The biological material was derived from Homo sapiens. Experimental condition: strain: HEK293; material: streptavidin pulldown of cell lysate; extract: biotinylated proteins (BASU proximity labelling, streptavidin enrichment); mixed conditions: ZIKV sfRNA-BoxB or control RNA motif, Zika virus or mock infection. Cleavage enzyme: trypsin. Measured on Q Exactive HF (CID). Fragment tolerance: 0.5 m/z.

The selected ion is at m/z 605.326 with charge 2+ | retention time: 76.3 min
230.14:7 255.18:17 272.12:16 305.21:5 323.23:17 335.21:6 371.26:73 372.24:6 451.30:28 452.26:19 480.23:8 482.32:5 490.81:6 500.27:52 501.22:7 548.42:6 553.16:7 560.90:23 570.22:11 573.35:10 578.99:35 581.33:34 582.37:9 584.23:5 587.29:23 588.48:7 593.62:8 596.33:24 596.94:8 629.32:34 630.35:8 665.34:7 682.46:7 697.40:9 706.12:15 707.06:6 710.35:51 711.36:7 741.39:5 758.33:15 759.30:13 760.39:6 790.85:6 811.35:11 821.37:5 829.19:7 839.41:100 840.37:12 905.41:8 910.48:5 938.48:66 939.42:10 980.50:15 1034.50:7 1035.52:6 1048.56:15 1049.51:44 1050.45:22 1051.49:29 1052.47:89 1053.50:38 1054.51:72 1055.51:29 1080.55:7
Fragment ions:
272.12	y2 +PR
371.26	y3 +V
500.27	y4 +E
629.32	y5 +E
758.33	y6 +E
452.26	b1 +[TMTpro]-F
581.33	b2 +E
710.35	b3 +E
839.41	b4 +E
938.48	b5 +V
1035.52	b6 +P
255.18	y2-NH3
482.32	y4-H2O
741.39	y6-NH3
821.37	b4-H2O
682.46	a3
910.48	a5
596.33	p-H2O 2+
372.24	y3 isotope
501.22	y4 isotope
582.37	b2 isotope
630.35	y5 isotope
711.36	b3 isotope
840.37	b4 isotope
939.42	b5 isotope
Candidate peptides:
* [TMTpro]-FEEEVPR | secure
Mods: a TMTpro tag on the N-terminus
Protein's organism: Homo sapiens
Order taken from the database: none